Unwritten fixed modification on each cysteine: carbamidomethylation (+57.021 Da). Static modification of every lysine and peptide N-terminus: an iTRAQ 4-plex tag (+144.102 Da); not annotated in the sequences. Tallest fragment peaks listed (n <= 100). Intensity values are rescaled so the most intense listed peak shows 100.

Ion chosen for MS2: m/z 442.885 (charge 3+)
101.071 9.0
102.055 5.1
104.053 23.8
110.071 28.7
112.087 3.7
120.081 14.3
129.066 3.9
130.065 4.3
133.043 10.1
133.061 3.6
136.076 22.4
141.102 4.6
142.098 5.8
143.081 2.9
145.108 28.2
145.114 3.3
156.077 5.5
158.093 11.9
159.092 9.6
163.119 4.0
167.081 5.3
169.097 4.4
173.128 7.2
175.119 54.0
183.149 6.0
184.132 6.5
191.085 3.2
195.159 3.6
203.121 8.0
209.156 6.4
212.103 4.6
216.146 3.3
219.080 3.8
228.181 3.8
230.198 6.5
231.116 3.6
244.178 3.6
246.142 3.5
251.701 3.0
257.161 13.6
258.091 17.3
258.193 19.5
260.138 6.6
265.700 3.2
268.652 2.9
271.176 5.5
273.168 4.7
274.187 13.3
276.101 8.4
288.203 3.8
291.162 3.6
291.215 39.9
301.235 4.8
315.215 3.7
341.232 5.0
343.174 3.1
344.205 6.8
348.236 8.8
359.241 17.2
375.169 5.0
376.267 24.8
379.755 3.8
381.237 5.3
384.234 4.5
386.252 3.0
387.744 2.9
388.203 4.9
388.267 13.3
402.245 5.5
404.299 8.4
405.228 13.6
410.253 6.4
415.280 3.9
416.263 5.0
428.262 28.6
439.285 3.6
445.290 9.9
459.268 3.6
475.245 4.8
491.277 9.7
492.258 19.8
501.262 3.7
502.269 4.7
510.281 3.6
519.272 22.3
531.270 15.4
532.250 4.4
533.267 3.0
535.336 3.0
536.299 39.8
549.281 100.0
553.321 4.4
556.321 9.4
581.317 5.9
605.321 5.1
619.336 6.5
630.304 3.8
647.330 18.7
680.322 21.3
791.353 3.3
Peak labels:
549.281 → y5
175.119 → y1
145.108 → tag ion
104.053 → immonium M
519.272 → b3
680.322 → y6
492.258 → y4
258.193 → b1
647.330 → b4
258.091 → internal-MGS-H2O
359.241 → b2
531.270 → y5-H2O
257.161 → y2-NH3
405.228 → y3
274.187 → y2
158.093 → y1-NH3
133.043 → immonium C(cam)
491.277 → a3
101.071 → immonium Q
276.101 → internal-MGS
203.121 → internal-MV-CO
619.336 → a4
230.198 → a1
341.232 → b2-H2O
375.169 → internal-GSMV
388.203 → y3-NH3
532.250 → y5-NH3
219.080 → internal-SM
630.304 → b4-NH3
501.262 → b3-H2O
112.087 → immonium R-NH3
231.116 → internal-MV
791.353 → y7-NH3
191.085 → internal-SM-CO
What it could be: {"LTCQMGSMVR": "99%"}
Elemental formula: C50[13C]3H95N16[15N]O16S3
Explained intensity: 51%
Bond coverage: 9 of 9
From protein: Predicted gene 1096 (Gm1096, A0ABA7IXB7)
Protein's organism: Mus musculus
Specificity: one end was not made by the enzyme
Order taken from the database: none

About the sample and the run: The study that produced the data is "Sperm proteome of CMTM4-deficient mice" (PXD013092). The origin of the sample is Mus musculus. Enzymatic digestion was performed using trypsin. Data were collected on Q Exactive.